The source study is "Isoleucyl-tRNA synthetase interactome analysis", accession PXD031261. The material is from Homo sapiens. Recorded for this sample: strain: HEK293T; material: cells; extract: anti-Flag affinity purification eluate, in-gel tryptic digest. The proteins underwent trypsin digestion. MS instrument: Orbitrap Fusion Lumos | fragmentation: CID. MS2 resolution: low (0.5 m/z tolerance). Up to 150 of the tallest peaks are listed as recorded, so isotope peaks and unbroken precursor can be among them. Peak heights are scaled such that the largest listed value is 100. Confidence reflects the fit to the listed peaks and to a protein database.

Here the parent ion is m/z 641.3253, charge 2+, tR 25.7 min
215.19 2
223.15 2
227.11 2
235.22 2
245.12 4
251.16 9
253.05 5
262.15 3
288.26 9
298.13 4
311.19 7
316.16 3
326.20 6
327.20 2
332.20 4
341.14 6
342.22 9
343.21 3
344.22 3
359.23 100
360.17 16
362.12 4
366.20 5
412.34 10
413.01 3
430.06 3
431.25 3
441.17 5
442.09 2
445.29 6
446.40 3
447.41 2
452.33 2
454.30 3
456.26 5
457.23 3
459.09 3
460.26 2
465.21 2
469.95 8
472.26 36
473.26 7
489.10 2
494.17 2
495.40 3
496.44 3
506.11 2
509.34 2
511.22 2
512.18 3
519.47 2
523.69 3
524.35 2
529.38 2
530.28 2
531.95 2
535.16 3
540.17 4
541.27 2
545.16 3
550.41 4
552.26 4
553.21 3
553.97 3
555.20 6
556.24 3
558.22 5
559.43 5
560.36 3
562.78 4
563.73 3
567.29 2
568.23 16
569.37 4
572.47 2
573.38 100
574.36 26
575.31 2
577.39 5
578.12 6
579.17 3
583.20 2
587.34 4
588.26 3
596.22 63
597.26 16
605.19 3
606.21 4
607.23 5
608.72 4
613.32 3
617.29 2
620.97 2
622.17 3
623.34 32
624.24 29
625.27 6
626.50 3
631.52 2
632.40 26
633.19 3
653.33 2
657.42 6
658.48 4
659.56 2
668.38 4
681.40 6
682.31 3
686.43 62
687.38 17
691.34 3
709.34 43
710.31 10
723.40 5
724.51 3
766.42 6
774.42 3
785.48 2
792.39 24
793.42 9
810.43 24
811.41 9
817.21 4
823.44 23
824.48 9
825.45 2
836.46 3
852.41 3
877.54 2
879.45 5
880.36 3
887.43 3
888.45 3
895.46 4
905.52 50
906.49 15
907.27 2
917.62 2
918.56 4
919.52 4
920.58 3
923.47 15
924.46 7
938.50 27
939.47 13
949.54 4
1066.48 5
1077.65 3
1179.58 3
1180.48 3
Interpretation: (fo)-ESVDHLTIPSR
Assignment confidence: 0.85
Modified residues: formylation on the N-terminus
Formula: C54H88N16O20
Precursor error: -0.0 ppm
Intensity explained: 65%
Cleavages seen: 7 of 10
Species: Homo sapiens
Observed mass: 1280.636 Da
Residues the ladder does not order: E1-V3, S10-R11
What each peak is: 227.11 (b2-18), 262.15 (y2), 316.16 (a3), 326.20 (b3-18), 342.22 (y3-17), 359.23 (y3), 360.17 (y3 iso1), 412.34 (y7(2+)), 441.17 (b4-18), 442.09 (b4-18 iso1), 454.30 (y4-18), 459.09 (b4), 472.26 (y4), 473.26 (y4 iso1), 568.23 (a5), 573.38 (y5), 574.36 (y5 iso1), 596.22 (b5), 597.26 (b5 iso1), 632.40 (precursor-18(2+)), 668.38 (y6-18), 686.43 (y6), 687.38 (y6 iso1), 691.34 (b6-18), 709.34 (b6), 710.31 (b6 iso1), 792.39 (b7-18), 793.42 (b7-18 iso1), 810.43 (b7), 811.41 (b7 iso1), 823.44 (y7), 824.48 (y7 iso1), 905.52 (b8-18), 906.49 (b8-18 iso1), 923.47 (b8), 924.46 (b8 iso1), 938.50 (y8), 939.47 (y8 iso1)